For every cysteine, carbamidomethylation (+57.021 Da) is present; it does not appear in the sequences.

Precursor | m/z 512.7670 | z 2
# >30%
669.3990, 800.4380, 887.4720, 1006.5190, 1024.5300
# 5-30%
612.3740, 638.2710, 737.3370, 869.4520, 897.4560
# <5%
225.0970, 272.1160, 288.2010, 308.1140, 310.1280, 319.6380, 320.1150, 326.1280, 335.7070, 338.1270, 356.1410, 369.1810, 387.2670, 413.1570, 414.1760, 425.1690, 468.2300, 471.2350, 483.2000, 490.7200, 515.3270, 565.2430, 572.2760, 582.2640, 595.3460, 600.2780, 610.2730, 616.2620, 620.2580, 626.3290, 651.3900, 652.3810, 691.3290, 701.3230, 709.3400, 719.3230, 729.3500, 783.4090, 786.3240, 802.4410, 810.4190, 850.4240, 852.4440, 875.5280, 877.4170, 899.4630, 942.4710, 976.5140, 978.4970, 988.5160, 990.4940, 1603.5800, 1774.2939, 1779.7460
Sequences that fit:
1) HSMGPQVIR	0.99
Calculated mass: 1023.5284 Da
Mass error: -8.7 ppm
Share of listed intensity explained: 74%
Backbone bonds with an ion: 8 of 8
Neutral mass: 1023.519 Da
Order not fixed by the main ion series: none
Annotation: y2+ at 288.2010, y3+ at 387.2670, y4+ at 515.3270, y5+ at 612.3740, y6+ at 669.3990, y7+ at 800.4380, y8+ at 887.4720, b2+ at 225.0970, b3+ at 356.1410, b4+ at 413.1570, b6+ at 638.2710, b6++ at 319.6380, b7+ at 737.3370, b8+ at 850.4240, y5-NH3+ at 595.3460, y6-NH3+ at 652.3810, y7-NH3+ at 783.4090, y8-H2O+ at 869.4520, b3-H2O+ at 338.1270, b6-H2O+ at 620.2580, b7-H2O+ at 719.3230, a6+ at 610.2730, a7+ at 709.3400, precursor+ at 1024.5300, int MGPQ at 414.1760

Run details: Proteolysis: trypsin. The experiment used timsTOF Pro as its mass spectrometer.